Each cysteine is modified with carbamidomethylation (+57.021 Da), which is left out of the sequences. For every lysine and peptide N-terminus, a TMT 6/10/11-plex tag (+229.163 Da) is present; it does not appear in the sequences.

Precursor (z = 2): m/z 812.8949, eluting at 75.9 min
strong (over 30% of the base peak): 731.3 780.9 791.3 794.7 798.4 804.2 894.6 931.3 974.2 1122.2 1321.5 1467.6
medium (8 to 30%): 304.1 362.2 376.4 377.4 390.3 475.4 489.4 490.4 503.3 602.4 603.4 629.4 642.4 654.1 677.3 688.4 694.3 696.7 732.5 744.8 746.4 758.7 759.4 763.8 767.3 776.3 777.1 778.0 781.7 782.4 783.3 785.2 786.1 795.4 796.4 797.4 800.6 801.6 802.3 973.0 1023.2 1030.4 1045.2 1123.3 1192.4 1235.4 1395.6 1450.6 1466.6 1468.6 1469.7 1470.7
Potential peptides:
  CIVEAENFEER: confident
PTMs: only the fixed ones
Chemical formula: C66[13C]4H110N17[15N]O24S
Calculated mass: 1623.7766 Da
Precursor mass error: -0.8 ppm
Share of listed intensity explained: 42%
Cleavages seen: 10 of 10
Taxon: Homo sapiens
Neutral mass: 1623.775 Da
Order not fixed by the main ion series: none
Annotation:
304.1: y2 +ER
694.3: y5 +NFE
894.6: y7 +AE
1023.2: y8 +E
1122.2: y9 +V
1235.4: y10 +I
390.3: b1 +C
503.3: b2 +I
602.4: b3 +V
731.3: b4 +E
802.3: b5 +A
931.3: b6 +E
1045.2: b7 +N
1192.4: b8 +F
1321.5: b9 +E
1450.6: b10 +E
677.3: y5-NH3
362.2: a1
475.4: a2
804.2: precursor-H2O^2
603.4: b3 isotope
732.5: b4 isotope
1123.3: y9 isotope

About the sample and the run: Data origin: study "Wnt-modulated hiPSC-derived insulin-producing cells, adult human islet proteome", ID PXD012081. Species: Homo sapiens. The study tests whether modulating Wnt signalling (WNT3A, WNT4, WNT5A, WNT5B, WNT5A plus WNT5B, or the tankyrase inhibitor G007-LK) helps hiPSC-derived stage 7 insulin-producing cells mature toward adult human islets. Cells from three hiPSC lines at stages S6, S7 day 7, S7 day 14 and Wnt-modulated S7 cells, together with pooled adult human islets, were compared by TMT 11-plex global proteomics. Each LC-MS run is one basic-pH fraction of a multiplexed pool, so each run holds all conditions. Recorded for this sample: run type: fraction series; material: hiPSC-derived pancreatic endocrine cells and adult pancreatic islets (mixed in TMT pool); extract: basic pH reversed-phase peptide fraction. Protease for the digest: trypsin. Fragmentation: CID; instrument: Orbitrap Fusion. Fragments were measured at unit resolution, so match them within 0.5 m/z.